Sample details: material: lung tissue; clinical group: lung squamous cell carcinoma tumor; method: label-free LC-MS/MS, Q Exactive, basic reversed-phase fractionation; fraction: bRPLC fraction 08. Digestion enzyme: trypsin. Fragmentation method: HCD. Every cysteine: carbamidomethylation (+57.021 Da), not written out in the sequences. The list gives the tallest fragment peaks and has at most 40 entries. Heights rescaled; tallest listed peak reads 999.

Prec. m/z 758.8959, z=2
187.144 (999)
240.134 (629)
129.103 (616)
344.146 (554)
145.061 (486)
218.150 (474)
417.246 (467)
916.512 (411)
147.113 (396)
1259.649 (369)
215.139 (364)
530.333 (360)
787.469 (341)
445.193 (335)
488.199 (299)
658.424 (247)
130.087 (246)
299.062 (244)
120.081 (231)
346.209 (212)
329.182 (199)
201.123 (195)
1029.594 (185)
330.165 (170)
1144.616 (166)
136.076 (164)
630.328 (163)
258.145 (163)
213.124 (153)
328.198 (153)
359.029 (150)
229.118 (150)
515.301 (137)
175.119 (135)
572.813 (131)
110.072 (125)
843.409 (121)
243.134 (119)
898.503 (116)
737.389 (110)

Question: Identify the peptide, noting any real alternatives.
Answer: [Carbamyl]-TIDDLEEKLAQAK
Estimated confidence: confident

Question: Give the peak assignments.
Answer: 129.103 [y1-H2O], 130.087 [y1-NH3], 145.061 [b1], 147.113 [y1], 201.123 [y2-NH3], 215.139 [int. LE-CO], 218.150 [y2], 229.118 [int. ID], 240.134 [b2-H2O], 243.134 [int. LE], 258.145 [b2], 328.198 [y3-H2O], 329.182 [y3-NH3], 344.146 [int. IDD], 346.209 [y3], 417.246 [y4], 488.199 [b4], 515.301 [y9²⁺], 530.333 [y5], 572.813 [y10²⁺], 630.328 [y11²⁺], 658.424 [y6], 787.469 [y7], 898.503 [y8-H2O], 916.512 [y8], 1029.594 [y9], 1144.616 [y10], 1259.649 [y11]